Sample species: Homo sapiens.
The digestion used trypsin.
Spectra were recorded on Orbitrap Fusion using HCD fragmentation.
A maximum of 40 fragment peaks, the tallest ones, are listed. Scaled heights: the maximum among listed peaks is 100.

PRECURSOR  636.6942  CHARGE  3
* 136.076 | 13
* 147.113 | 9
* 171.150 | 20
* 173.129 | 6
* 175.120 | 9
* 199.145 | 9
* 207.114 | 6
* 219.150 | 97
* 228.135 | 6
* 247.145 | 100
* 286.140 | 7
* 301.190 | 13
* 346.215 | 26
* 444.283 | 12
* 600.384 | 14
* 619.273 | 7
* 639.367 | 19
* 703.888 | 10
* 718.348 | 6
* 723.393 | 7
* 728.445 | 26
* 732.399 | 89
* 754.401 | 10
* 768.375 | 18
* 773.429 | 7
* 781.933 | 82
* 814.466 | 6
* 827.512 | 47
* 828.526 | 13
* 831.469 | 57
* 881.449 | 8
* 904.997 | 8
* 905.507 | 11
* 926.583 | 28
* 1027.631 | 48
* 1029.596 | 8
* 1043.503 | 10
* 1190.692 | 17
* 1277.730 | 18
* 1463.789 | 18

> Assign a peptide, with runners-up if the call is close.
{"VFVVGESYTVVQRPSLK": 0.99}

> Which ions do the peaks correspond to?
147.11: y1 | 444.28: y4 | 600.38: y5 | 728.45: y6 | 827.51: y7 | 926.58: y8 | 1027.63: y9 | 1190.69: y10 | 1277.73: y11 | 639.37: y11++ | 703.89: y12++ | 1463.79: y13 | 732.40: y13++ | 781.93: y14++ | 831.47: y15++ | 905.00: y16++ | 247.15: b2 | 346.22: b3 | 881.45: b8 | 723.39: y13-H2O++ | 219.15: a2 | 171.15: int(VV-CO) | 199.15: int(VV) | 228.14: int(VQ) | 286.14: int(VGE) | 136.08: imm(Y)

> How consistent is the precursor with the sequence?
The error is +4.8 ppm, given a calculated m/z of 636.6912.

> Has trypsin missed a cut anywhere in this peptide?
It has none.